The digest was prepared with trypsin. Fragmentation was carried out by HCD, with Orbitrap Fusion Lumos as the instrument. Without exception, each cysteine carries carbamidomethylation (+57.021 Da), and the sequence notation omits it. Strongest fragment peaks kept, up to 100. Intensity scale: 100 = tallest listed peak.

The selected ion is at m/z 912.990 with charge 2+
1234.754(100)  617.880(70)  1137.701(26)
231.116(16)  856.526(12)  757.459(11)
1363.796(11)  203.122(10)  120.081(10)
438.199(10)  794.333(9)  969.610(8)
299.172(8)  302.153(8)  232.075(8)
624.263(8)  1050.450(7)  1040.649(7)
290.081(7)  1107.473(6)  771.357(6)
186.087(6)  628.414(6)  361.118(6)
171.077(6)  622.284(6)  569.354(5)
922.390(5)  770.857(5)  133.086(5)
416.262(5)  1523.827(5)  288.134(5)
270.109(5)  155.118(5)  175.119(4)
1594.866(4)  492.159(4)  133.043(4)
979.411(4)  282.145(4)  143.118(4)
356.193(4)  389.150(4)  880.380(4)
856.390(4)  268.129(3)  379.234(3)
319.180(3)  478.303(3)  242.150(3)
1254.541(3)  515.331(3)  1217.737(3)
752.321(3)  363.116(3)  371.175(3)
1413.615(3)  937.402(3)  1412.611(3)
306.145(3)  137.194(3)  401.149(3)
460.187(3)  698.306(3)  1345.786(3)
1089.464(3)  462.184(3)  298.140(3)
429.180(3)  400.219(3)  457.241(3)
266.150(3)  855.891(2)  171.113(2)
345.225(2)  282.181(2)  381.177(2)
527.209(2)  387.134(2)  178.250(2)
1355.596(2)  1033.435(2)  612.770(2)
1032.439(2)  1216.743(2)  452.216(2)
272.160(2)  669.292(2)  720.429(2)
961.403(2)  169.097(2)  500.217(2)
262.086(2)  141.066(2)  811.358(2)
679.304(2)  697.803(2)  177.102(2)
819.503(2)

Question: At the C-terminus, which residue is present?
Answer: R = arginine.

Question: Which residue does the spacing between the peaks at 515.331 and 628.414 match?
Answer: Observed 113.083, residue mass 113.084, matched to leucine or isoleucine (L/I).

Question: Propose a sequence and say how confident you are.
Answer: VMACEPPALVELVAAVR
Confidence: 99%

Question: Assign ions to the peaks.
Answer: [(133.04, "C(cam) immonium"), (143.12, "internal VA-CO"), (169.10, "internal PA"), (171.11, "internal VA"), (175.12, "y1+"), (203.12, "a2+"), (231.12, "b2+"), (232.08, "internal AC"), (242.15, "internal VAA"), (262.09, "internal CE-CO"), (266.15, "internal PPA"), (282.18, "internal PAL"), (290.08, "internal CE"), (302.15, "b3+"), (345.23, "y3+"), (361.12, "internal ACE"), (363.12, "internal MAC"), (379.23, "internal PPAL"), (387.13, "internal CEP"), (416.26, "y4+"), (462.18, "b4+"), (478.30, "internal PPALV"), (492.16, "internal MACE"), (515.33, "y5+"), (569.35, "y11++"), (617.88, "y12++"), (628.41, "y6+"), (757.46, "y7+"), (856.53, "y8+"), (969.61, "y9+"), (1040.65, "y10+"), (1137.70, "y11+"), (1216.74, "y12-H2O+"), (1217.74, "y12-NH3+"), (1234.75, "y12+"), (1345.79, "y13-H2O+"), (1363.80, "y13+"), (1523.83, "y14+"), (1594.87, "y15+")]

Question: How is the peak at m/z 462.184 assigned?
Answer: Ion b4+ is the peak at m/z 462.184: the first 4 residues (VMAC), charge 1+.

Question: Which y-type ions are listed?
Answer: y1, y3, y4, y5, y6, y7, y8, y9, y10, y11, y12, y13, y14 and y15.

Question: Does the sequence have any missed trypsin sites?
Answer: No missed sites.

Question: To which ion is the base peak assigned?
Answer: The signal at m/z 1234.754 corresponds to y12+, namely the last 12 residues (PPALVELVAAVR), charge 1+.